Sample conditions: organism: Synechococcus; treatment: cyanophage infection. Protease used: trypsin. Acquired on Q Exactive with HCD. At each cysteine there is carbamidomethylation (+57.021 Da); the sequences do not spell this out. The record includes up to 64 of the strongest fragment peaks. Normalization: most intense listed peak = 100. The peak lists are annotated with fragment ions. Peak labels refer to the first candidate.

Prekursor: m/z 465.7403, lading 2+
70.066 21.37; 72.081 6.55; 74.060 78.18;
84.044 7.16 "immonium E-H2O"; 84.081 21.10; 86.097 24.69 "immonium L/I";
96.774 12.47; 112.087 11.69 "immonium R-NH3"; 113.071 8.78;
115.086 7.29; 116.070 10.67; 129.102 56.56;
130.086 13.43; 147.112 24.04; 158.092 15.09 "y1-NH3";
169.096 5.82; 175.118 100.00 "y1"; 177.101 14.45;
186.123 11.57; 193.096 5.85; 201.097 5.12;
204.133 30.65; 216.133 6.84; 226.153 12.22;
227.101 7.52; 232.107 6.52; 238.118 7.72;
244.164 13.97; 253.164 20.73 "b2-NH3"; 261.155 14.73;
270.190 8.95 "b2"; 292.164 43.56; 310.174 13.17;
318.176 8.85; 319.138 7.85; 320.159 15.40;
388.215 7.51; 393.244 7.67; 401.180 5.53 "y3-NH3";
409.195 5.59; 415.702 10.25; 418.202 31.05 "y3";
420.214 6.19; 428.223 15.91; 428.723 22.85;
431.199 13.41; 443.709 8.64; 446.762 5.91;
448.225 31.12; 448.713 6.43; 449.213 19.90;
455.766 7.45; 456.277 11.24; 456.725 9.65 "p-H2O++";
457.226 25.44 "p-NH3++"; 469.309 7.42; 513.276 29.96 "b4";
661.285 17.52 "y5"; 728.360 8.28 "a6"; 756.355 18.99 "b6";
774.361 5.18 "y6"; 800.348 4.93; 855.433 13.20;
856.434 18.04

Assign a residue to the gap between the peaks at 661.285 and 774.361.
The step is 113.076; leucine or isoleucine (L/I) has residue mass 113.084 and matches it.

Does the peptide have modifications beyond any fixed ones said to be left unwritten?
No, none.

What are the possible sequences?
RLNEENR
P(correct): 85%
Competing matches: other (15%)

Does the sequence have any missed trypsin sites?
The missed-cleavage count is 1, with no cut after R1.